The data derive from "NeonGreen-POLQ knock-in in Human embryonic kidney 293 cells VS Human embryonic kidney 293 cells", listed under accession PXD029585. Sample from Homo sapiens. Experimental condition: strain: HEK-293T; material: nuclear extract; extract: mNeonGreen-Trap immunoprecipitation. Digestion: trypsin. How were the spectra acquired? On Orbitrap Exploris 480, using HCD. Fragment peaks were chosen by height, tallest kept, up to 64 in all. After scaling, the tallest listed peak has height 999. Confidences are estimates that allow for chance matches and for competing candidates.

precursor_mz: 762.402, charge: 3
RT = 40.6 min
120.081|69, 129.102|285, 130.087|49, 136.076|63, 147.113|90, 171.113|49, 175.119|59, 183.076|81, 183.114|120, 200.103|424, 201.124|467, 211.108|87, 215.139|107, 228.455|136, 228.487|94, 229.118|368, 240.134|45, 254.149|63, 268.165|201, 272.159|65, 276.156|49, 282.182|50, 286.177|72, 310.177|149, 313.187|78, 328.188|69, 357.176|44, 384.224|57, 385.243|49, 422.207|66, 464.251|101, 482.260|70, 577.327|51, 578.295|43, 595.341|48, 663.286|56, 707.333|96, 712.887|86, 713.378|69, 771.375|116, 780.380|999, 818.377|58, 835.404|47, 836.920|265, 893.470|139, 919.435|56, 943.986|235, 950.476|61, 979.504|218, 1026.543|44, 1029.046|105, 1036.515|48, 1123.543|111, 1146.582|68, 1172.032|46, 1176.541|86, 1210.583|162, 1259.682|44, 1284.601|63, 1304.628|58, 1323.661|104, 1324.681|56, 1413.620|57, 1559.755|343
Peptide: EVVATLLPSAKEQQKEEEEK (near certain, 99%)
Bond coverage: 12 of 19
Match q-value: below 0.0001
Observed mass: 2284.184 Da
Residues the ladder does not order: E1-V2, P8-A10, E12-Q13, Q14-K15
Ions assigned:
| m/z | ion |
|---|---|
| 129.10 | y1-H2O |
| 130.09 | y1-NH3 |
| 147.11 | y1 |
| 171.11 | int VA |
| 201.12 | a2 |
| 211.11 | b2-H2O |
| 215.14 | int TL |
| 229.12 | b2 |
| 254.15 | int VAT-H2O |
| 268.17 | int ATL-H2O |
| 272.16 | int VAT |
| 276.16 | y2 |
| 286.18 | int ATL |
| 310.18 | b3-H2O |
| 328.19 | b3 |
| 384.22 | int PSAK |
| 385.24 | int VATL |
| 482.26 | b5-H2O |
| 595.34 | b6-H2O |
| 663.29 | y5 |
| 771.38 | y13-H2O^2 |
| 780.38 | y13^2 |
| 836.92 | y14^2 |
| 893.47 | y15^2 |
| 919.44 | y7 |
| 943.99 | y16^2 |
| 979.50 | y17^2 |
| 1029.05 | y18^2 |
| 1176.54 | y9 |
| 1304.63 | y10 |
| 1559.76 | y13 |